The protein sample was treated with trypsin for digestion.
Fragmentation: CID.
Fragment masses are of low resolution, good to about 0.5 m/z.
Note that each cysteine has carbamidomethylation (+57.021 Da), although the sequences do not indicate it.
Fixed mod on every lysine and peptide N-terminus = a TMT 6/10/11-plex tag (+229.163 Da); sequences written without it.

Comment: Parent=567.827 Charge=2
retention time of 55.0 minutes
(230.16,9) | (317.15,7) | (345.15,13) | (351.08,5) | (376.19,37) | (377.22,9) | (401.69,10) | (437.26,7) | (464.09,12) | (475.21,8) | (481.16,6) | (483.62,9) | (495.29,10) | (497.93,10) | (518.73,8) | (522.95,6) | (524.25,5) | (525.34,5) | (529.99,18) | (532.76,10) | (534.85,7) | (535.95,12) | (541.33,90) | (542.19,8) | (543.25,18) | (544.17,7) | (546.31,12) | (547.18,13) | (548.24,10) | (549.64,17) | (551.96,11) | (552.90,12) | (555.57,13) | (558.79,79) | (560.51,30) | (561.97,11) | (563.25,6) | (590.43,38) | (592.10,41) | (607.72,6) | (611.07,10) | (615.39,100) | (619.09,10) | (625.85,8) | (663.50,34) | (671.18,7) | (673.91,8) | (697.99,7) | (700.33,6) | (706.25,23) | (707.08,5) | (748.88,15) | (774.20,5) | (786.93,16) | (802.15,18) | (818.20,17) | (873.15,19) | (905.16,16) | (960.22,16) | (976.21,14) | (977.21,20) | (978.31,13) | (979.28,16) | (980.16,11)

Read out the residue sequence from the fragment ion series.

Precursor m/z 567.827 at 2+ works out to 1133.639 Da neutral mass.

b series, N-terminal residue first, counted from a proton (1.007):
b1 317.15: +316.14 = S with the terminal +229.16
b2 464.09: +146.94 = F
b3 592.10: +128.01 = Q
b5 802.15: +210.05 = a gap consistent with L/I + P
b6 873.15: +71.00 = A
b7 960.22: +87.07 = S
From the last b ion to the whole peptide (MH+ - H2O): 156.42 = R

The steps fix SFQ<210.05>ASR, where a mass stands for residues that they leave open.

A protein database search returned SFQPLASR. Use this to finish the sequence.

- PL: calculated 210.137, observed 210.05
Peptide mass: 1133.640 Da (calculated).

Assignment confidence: 0.99
Fragment assignments: 317.15 b1; 464.09 b2; 543.25 y5; 544.17 y5 13C; 558.79 p-H2O 2+; 592.10 b3; 774.20 a5; 802.15 b5; 818.20 y7; 873.15 b6; 960.22 b7